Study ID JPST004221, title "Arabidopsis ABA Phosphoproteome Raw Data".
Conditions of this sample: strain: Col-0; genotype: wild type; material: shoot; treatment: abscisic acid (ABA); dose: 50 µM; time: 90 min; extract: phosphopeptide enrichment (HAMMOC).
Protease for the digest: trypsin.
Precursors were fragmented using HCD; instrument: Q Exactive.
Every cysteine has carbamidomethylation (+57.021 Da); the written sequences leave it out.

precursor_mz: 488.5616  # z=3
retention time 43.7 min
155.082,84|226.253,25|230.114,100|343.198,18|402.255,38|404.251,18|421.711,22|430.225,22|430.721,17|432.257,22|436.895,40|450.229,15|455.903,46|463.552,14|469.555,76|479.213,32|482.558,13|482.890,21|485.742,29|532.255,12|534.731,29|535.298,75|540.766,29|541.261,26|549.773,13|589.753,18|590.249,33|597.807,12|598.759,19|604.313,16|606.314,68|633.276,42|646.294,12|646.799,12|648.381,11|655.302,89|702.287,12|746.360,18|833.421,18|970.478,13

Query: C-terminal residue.
It is lysine (K).

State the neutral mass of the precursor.
The neutral mass is 1462.663 Da, from (m/z − 1.00728) × 3.

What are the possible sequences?
GPLQHTQS[Phospho]MSGLK (prob. 98%)

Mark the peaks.
m/z 404.25: y4
m/z 702.29: y6
m/z 534.73: y9(2+)
m/z 598.76: y10(2+)
m/z 655.30: y11(2+)
m/z 469.56: y12(3+)
m/z 155.08: b2
m/z 604.31: y6-H3PO4
m/z 833.42: y8-H3PO4
m/z 970.48: y9-H3PO4
m/z 485.74: y9-H3PO4(2+)
m/z 549.77: y10-H3PO4(2+)
m/z 589.75: y10-H2O(2+)
m/z 590.25: y10-NH3(2+)
m/z 606.31: y11-H3PO4(2+)
m/z 646.29: y11-H2O(2+)
m/z 455.90: precursor-H3PO4(3+)
m/z 482.56: precursor-H2O(3+)
m/z 482.89: precursor-NH3(3+)
m/z 230.11: internal TQ
m/z 646.80: y11-H2O(2+) 13C